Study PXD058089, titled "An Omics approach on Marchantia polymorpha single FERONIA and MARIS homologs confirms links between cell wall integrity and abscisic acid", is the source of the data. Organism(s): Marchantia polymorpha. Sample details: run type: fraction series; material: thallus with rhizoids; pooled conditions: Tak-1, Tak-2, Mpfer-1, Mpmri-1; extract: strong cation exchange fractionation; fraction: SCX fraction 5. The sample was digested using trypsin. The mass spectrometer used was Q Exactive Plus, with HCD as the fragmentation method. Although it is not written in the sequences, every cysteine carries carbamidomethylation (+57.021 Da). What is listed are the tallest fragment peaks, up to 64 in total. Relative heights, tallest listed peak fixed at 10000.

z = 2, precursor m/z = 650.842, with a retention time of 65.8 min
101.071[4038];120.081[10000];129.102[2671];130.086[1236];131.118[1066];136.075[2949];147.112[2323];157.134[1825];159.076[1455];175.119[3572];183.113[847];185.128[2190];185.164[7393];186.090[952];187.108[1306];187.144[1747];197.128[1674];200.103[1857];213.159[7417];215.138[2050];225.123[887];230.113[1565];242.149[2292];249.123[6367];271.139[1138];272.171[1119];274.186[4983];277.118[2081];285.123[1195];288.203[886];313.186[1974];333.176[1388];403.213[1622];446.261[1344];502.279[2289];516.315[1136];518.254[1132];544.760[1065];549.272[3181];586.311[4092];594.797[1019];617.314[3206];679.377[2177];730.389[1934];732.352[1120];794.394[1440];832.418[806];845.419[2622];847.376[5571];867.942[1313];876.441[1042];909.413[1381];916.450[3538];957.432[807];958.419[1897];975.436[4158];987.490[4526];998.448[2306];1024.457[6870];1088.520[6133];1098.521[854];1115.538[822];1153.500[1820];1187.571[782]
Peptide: LVLQDDVEDVR (confidence 0.99)
Mods: none; Formula: C55H93N15O21; Calculated mass: 1299.6670 Da; Bonds covered: 7 of 10; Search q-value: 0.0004; Protein match: non-specific serine/threonine protein kinase (AXG93_725s1170, A0A176WDV6); Position in protein: 69-79; Species: Marchantia polymorpha
Peaks accounted for:
101.071[4038] = immonium Q;120.081[10000] = unassigned;129.102[2671] = unassigned;130.086[1236] = unassigned;131.118[1066] = unassigned;136.075[2949] = unassigned;147.112[2323] = unassigned;157.134[1825] = unassigned;159.076[1455] = unassigned;175.119[3572] = y1;183.113[847] = unassigned;185.128[2190] = unassigned;185.164[7393] = a2;186.090[952] = unassigned;187.108[1306] = unassigned;187.144[1747] = unassigned;197.128[1674] = unassigned;200.103[1857] = unassigned;213.159[7417] = b2;215.138[2050] = unassigned;225.123[887] = unassigned;230.113[1565] = unassigned;242.149[2292] = unassigned;249.123[6367] = unassigned;271.139[1138] = unassigned;272.171[1119] = unassigned;274.186[4983] = y2;277.118[2081] = unassigned;285.123[1195] = unassigned;288.203[886] = unassigned;313.186[1974] = unassigned;333.176[1388] = unassigned;403.213[1622] = unassigned;446.261[1344] = unassigned;502.279[2289] = unassigned;516.315[1136] = unassigned;518.254[1132] = y4;544.760[1065] = y9²⁺;549.272[3181] = unassigned;586.311[4092] = unassigned;594.797[1019] = unassigned;617.314[3206] = unassigned;679.377[2177] = unassigned;730.389[1934] = unassigned;732.352[1120] = y6;794.394[1440] = unassigned;832.418[806] = unassigned;845.419[2622] = unassigned;847.376[5571] = y7;867.942[1313] = unassigned;876.441[1042] = unassigned;909.413[1381] = unassigned;916.450[3538] = unassigned;957.432[807] = y8-H2O;958.419[1897] = y8-NH3;975.436[4158] = y8;987.490[4526] = unassigned;998.448[2306] = unassigned;1024.457[6870] = unassigned;1088.520[6133] = y9;1098.521[854] = unassigned;1115.538[822] = unassigned;1153.500[1820] = unassigned;1187.571[782] = unassigned